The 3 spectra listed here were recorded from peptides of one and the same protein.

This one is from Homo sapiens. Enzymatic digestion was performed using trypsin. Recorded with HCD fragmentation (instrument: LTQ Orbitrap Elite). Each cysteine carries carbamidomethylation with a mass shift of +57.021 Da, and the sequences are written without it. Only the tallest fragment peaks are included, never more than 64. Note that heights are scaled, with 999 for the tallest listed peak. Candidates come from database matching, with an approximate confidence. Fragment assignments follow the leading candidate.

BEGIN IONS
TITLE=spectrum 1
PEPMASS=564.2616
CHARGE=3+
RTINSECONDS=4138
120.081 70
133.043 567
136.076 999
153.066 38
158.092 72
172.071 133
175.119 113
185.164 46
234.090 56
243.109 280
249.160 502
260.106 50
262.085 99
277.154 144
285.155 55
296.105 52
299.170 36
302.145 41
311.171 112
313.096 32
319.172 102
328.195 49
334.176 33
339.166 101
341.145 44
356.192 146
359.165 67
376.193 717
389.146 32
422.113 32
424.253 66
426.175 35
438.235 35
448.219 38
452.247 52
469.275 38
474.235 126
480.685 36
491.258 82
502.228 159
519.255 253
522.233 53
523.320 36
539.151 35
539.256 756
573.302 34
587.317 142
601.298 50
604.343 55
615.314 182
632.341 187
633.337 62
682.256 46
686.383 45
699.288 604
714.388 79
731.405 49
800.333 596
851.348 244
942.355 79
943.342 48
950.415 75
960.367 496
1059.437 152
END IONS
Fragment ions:
175.119  y1
319.172  y3
376.193  y4
539.256  y5
699.288  y6
800.333  y7
960.367  y8
480.685  y8++
1059.437  y9
277.154  b2
334.176  b3
448.219  b4
519.255  b5
632.341  b6
731.405  b7
158.092  y1-NH3
302.145  y3-NH3
359.165  y4-NH3
522.233  y5-NH3
682.256  y6-NH3
341.145  y6-H2O++
942.355  y8-H2O
943.342  y8-NH3
502.228  b5-NH3
615.314  b6-NH3
714.388  b7-NH3
249.160  a2
491.258  a5
604.343  a6
172.071  internal GN
234.090  internal CT-CO
243.109  internal GNA
260.106  internal VC
262.085  internal CT
285.155  internal LGN
299.170  internal NAL
356.192  internal LGNA
422.113  internal CTC
474.235  internal LVCT
133.043  imm C(cam)
136.076  imm Y
Peptide call: YLGNALVCTCYGGSR, 99%

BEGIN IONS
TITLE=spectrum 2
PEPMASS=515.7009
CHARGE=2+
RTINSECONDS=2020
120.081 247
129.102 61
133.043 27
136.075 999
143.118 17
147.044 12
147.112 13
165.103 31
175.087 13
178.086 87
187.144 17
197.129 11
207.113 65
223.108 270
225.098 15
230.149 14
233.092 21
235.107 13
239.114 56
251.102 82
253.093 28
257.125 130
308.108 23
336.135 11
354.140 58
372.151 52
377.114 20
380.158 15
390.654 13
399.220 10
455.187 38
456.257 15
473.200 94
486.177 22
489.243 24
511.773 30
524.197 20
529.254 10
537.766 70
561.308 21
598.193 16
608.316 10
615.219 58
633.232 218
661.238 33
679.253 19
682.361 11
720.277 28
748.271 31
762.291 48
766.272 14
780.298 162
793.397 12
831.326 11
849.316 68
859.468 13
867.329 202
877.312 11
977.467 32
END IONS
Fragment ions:
257.125  y2
372.151  y3
473.200  y4
633.232  y5
780.298  y6
390.654  y6++
867.329  y7
251.102  b2
239.114  y2-H2O
354.140  y3-H2O
455.187  y4-H2O
615.219  y5-H2O
762.291  y6-H2O
849.316  y7-H2O
233.092  b2-H2O
380.158  b3-H2O
223.108  a2
207.113  internal SF-CO
225.098  internal DH-CO
235.107  internal SF
253.093  internal DH
308.108  internal FC
377.114  internal CTD
120.081  imm F
133.043  imm C(cam)
136.075  imm Y
Peptide call: YSFCTDHT, 99%

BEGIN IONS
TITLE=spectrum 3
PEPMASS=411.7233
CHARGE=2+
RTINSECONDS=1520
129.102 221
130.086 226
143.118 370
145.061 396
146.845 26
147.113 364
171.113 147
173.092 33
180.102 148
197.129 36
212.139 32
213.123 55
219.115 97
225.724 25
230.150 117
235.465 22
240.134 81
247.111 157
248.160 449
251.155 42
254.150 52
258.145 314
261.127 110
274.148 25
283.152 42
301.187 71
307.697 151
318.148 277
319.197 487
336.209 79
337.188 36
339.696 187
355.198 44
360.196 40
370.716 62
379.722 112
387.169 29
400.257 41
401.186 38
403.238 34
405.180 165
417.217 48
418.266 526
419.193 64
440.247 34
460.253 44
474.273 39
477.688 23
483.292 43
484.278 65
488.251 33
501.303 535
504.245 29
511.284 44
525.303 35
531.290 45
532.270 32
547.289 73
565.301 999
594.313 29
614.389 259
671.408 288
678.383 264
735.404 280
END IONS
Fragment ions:
147.113  y1
248.160  y2
319.197  y3
418.266  y4
565.301  y5
283.152  y5++
678.383  y6
339.696  y6++
735.404  y7
145.061  b2
258.145  b3
405.180  b4
504.245  b5
129.102  y1-H2O
130.086  y1-NH3
301.187  y3-H2O
400.257  y4-H2O
501.303  y5-CH4SO
547.289  y5-H2O
251.155  y5-CH4SO++
274.148  y5-H2O++
614.389  y6-CH4SO
307.697  y6-CH4SO++
671.408  y7-CH4SO
240.134  b3-H2O
387.169  b4-H2O
440.247  b5-CH4SO
511.284  b6-CH4SO
230.150  a3
379.722  precursor-CH4SO++
143.118  internal GL-CO
171.113  internal GL
173.092  internal AT
219.115  internal M[+15.9949]V-CO
247.111  internal M[+15.9949]V
261.127  internal LM[+15.9949]
318.148  internal GLM[+15.9949]
360.196  internal LM[+15.9949]V
417.217  internal GLM[+15.9949]V
419.193  internal M[+15.9949]VAT
Peptide call: SGLM[+15.9949]VATK, 99%

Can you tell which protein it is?
Fibronectin (FN1, P02751).